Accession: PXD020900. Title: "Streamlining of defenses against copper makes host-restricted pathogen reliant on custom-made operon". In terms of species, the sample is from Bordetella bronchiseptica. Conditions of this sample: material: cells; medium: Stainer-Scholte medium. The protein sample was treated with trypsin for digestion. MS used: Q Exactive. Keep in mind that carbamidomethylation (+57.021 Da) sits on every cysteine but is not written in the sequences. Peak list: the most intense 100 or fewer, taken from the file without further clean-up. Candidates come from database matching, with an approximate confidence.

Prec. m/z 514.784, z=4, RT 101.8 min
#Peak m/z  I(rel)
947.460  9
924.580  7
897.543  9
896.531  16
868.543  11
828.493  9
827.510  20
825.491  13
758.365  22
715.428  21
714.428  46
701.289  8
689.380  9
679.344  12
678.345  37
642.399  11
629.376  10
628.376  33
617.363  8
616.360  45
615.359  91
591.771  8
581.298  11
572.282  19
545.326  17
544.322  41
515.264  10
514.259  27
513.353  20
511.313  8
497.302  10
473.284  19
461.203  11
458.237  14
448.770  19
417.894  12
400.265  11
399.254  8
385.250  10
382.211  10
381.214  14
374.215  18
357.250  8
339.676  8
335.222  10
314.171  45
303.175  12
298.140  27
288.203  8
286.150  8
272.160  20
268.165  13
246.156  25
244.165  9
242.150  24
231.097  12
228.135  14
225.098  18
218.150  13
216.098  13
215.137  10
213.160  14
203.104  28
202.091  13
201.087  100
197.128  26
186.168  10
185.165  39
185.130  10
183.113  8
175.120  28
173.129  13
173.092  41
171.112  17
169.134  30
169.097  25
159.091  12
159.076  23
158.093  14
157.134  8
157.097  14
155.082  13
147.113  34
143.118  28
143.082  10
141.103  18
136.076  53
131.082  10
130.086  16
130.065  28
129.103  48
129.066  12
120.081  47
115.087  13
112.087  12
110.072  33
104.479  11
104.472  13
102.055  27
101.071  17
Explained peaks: 147.113 -> y1, 218.150 -> y2, 381.214 -> y3, 581.298 -> y5, 678.345 -> y6, 339.676 -> y6^2+, 825.491 -> b8, 896.531 -> b9, 448.770 -> b9^2+, 497.302 -> b10^2+, 129.103 -> y1-H2O, 130.086 -> y1-NH3, 572.282 -> y11-NH3^2+, 102.055 -> E immonium, 112.087 -> R-NH3 immonium, 136.076 -> Y immonium, 679.344 -> y6 isotope
Potential peptides:
1. KRLEGLGAAPVANTPAEYAK - 90%
Theoretical neutral mass: 2055.1113 Da; Matched intensity: 18%; Bonds covered: 8 of 19; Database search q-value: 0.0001; Protein match: Tripartite tricarboxylate transporter family receptor (L490_1740, A0ABR4RDL2); Residues: 288-307; Measured neutral mass: 2055.107 Da; Residues the ladder does not order: K1-A8, V11-T14, A16-E17
Apparently also in the isolation window: AELVAAVAAGR, charge 2, m/z 514.30; its peaks: 175.120 -> y1, 201.087 -> b2, 303.175 -> y3, 314.171 -> b3, 374.215 -> y4, 473.284 -> y5, 544.322 -> y6, 615.359 -> y7, 714.428 -> y8, 827.510 -> y9